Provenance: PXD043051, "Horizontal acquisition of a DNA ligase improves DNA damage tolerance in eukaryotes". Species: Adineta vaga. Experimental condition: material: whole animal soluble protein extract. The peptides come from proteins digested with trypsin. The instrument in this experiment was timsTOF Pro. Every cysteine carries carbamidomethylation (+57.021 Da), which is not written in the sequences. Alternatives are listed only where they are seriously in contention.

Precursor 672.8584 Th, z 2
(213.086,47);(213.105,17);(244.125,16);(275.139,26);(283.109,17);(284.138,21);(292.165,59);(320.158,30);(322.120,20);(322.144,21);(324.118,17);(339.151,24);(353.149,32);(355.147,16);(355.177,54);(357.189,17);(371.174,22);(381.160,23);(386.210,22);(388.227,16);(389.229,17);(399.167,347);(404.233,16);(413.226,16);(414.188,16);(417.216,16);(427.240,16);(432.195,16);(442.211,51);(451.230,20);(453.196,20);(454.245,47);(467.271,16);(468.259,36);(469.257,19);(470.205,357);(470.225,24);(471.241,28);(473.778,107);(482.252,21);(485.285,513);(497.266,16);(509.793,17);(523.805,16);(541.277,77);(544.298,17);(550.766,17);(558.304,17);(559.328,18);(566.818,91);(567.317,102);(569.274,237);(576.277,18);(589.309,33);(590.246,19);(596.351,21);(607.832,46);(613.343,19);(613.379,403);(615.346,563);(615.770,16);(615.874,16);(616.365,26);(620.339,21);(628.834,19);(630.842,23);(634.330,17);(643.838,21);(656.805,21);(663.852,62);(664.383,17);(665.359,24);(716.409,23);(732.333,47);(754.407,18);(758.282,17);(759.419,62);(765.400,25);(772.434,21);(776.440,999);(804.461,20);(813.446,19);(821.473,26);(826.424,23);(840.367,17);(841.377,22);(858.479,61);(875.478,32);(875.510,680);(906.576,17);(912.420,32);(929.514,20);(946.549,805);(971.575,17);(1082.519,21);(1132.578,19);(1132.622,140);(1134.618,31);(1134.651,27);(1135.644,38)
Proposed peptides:
1. DPWAVYKPNVR | 99%
PTMs: none; Molecular formula: C63H93N17O16; Theoretical neutral mass: 1343.6986 Da; Matched intensity: 81%; Cleavages seen: 8 of 10; Precursor neutral mass: 1343.702 Da; Residues the ladder does not order: N9-R11
Assignments:
213.086 b2
284.138 int PW
292.165 int YK
355.177 int PWA
371.174 a3
381.160 b3-H2O
388.227 y3
399.167 b3
442.211 a4
454.245 int PWAV
467.271 y4-H2O
468.259 y4-NH3
470.205 b4
473.778 y8^2
485.285 y4
541.277 a5
558.304 y9-NH3^2
566.818 y9^2
567.317 y9^2 isotope
569.274 b5
596.351 y5-NH3
613.379 y5
615.346 y10^2
663.852 p-H2O^2
732.333 b6
759.419 y6-NH3
776.440 y6
858.479 y7-NH3
875.510 y7
929.514 y8-NH3
946.549 y8
1132.622 y9